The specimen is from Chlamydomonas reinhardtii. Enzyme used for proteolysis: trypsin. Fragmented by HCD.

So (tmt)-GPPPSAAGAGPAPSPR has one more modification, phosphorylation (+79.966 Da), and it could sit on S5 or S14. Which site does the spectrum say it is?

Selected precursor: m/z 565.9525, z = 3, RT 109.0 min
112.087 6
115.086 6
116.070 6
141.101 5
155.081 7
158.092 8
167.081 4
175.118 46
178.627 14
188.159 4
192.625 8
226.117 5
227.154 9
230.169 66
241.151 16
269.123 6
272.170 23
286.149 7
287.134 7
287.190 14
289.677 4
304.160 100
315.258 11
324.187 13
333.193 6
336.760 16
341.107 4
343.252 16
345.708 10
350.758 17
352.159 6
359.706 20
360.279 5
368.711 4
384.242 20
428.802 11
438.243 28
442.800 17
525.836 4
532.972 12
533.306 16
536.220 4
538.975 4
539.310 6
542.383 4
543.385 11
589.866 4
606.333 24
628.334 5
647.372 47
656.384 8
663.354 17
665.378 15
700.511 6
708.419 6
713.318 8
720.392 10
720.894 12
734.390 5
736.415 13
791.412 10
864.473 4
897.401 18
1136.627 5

b5 at 665.378, b6 at 736.415 and b8 at 864.473 can be matched with the modification on S14, but not with it on S5. The modified site is S14, giving (tmt)-GPPPSAAGAGPAPS(ph)PR.

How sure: confident
Ion assignments: 112.087 immonium R-NH3, 158.092 y1-NH3, 175.118 y1, 226.117 int(AGP), 230.169 cleaved tag, 272.170 y2, 287.134 int(SAAG), 287.190 b1, 384.242 b2, 438.243 y4-H3PO4, 536.220 y4, 606.333 y6-H3PO4, 647.372 b5-H2O, 663.354 y7-H3PO4, 665.378 b5, 708.419 a6, 734.390 y8-H3PO4, 736.415 b6, 791.412 y9-H3PO4, 864.473 b8